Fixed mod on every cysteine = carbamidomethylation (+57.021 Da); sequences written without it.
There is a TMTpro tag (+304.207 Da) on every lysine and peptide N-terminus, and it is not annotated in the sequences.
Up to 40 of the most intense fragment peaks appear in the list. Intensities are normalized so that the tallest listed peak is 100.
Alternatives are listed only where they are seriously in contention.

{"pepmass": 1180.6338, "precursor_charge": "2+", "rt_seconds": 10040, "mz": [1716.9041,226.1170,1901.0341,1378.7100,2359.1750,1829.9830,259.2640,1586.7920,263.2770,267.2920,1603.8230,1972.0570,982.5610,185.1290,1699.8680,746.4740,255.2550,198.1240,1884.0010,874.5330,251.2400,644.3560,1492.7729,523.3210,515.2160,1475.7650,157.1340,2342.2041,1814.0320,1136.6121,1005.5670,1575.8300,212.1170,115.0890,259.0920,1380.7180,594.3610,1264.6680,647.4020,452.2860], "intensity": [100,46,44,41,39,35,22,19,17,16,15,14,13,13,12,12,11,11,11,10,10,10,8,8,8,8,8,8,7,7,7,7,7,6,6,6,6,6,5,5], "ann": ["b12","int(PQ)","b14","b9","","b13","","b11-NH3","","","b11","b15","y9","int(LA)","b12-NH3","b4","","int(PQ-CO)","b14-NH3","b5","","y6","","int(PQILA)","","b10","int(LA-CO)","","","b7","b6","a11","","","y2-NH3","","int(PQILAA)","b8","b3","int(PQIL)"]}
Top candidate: QLTVQMMQNPQILAALQE - very strong, 99%
Modifications: only the fixed ones
Elemental formula: C96[13C]7H175N25[15N]2O31S2
Calculated monoisotopic mass: 2359.2564 Da
Precursor mass error: -1.4 ppm
Explained intensity: 74%
Cleavages seen: 13 of 17
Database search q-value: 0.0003
Cleavage: one end was not made by the enzyme

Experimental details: The sample was prepared from Cricetulus griseus. Sample details: run type: fraction series; strain: CHO-K1 GS; material: cells; extract: tryptic peptides, high pH reversed-phase fraction; fraction: fraction 3. The digestion used trypsin. The instrument in this experiment was timsTOF Pro.